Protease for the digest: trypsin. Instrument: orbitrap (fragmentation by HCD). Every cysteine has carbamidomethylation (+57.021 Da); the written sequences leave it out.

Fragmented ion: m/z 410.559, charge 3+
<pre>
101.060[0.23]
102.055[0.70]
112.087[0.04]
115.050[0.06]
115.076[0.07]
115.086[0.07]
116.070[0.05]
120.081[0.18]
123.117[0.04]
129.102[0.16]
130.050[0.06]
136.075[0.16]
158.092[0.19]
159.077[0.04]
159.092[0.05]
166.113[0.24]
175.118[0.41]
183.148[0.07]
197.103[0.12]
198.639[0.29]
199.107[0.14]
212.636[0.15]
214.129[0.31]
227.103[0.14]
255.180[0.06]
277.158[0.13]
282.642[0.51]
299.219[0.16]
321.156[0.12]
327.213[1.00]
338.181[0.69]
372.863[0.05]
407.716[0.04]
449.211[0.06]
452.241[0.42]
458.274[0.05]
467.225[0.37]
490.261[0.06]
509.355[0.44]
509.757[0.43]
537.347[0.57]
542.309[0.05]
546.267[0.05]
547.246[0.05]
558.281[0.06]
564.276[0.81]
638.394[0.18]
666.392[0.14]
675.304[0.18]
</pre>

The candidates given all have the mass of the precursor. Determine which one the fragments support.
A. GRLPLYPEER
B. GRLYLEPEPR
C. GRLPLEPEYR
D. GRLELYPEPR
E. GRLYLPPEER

C = GRLPLEPEYR.

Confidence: very high
Marked peaks:
- 327.213: b(3)
- 564.276: y(4)
- 102.055: imm. E
- 338.181: y(2)
- 537.347: b(5)
- 282.642: y(4)^2
- 509.355: a(5)
- 175.118: y(1)
- 467.225: y(3)
- 214.129: b(2)
- 158.092: y(1)-NH3
- 638.394: a(6)
- 675.304: y(5)-H2O
- 299.219: a(3)
- 136.075: imm. Y
- 212.636: b(4)^2
- 666.392: b(6)
- 227.103: int. EP
- 199.107: int. EP-CO
- 197.103: b(2)-NH3
- 321.156: y(2)-NH3
- 449.211: y(3)-H2O
- 547.246: y(4)-NH3
- 546.267: y(4)-H2O
- 112.087: imm. R-NH3